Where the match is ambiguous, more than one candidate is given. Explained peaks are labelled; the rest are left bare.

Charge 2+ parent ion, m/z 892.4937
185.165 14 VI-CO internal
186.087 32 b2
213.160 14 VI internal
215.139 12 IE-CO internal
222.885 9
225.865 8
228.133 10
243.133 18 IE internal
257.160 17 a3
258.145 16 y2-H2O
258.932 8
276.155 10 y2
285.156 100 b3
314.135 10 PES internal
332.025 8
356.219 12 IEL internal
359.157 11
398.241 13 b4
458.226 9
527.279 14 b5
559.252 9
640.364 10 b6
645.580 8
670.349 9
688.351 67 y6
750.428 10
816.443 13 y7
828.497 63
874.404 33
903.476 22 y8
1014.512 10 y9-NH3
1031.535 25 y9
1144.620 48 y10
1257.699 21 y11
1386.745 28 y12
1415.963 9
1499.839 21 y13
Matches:
- NAVIELLQSKPESVEK, 0.99
PTMs: none; Matched intensity: 73%; Backbone bonds with an ion: 10 of 15; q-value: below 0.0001; Protein match: SpoU rRNA methylase family protein (CT1627, Q8KC03); Measured neutral mass: 1782.973 Da; Order not shown by the fragments: N1-A2, P11-V14, E15-K16

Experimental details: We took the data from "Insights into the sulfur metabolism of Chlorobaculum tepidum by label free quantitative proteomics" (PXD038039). Sample origin: Chlorobaculum tepidum TLS. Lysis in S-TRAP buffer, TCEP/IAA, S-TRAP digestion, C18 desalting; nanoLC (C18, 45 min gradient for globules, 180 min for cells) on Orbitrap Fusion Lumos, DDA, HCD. Conditions of this sample: material: whole cell lysate; time: 40 hours post incubation. The digesting enzyme was trypsin. The fragments were produced by HCD.